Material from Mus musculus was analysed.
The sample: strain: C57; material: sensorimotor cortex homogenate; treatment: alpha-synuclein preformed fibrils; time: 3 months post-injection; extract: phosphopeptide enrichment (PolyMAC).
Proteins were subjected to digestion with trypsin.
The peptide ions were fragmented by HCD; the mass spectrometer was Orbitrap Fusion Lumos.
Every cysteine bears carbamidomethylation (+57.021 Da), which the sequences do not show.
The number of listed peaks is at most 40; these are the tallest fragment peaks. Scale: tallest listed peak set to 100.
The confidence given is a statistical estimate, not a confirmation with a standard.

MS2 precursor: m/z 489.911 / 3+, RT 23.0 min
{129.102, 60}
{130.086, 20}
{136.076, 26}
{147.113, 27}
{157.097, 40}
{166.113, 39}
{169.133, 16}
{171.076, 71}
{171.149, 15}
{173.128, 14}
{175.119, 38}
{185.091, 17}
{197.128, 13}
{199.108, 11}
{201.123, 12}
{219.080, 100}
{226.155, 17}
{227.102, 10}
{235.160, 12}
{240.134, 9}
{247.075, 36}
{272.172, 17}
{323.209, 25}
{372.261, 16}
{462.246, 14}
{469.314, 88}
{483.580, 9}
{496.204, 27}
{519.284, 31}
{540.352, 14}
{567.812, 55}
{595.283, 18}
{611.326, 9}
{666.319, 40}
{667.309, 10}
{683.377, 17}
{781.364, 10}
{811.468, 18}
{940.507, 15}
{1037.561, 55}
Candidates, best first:
#1 DMSPPEGDVAPPKK: very strong, 99%
Mods: none
Molecular formula: C63H102N16O22S
Share of listed intensity explained: 66%
Cleavages seen: 9 of 13
Organism: Mus musculus
Marked peaks: y1-H2O = 129.102, y1-NH3 = 130.086, y1 = 147.113, int(SP-CO) = 157.097, int(SP) = 185.091, int(PE-CO) = 199.108, a2 = 219.080, int(PK) = 226.155, int(PE) = 227.102, y4 2+ = 235.160, b2 = 247.075, int(PPK) = 323.209, y3 = 372.261, y9-NH3 2+ = 462.246, y4 = 469.314, int(PPEGD) = 496.204, y10 2+ = 519.284, y5 = 540.352, y11 2+ = 567.812, y12 2+ = 611.326, y8 = 811.468, y9 = 940.507, y10 = 1037.561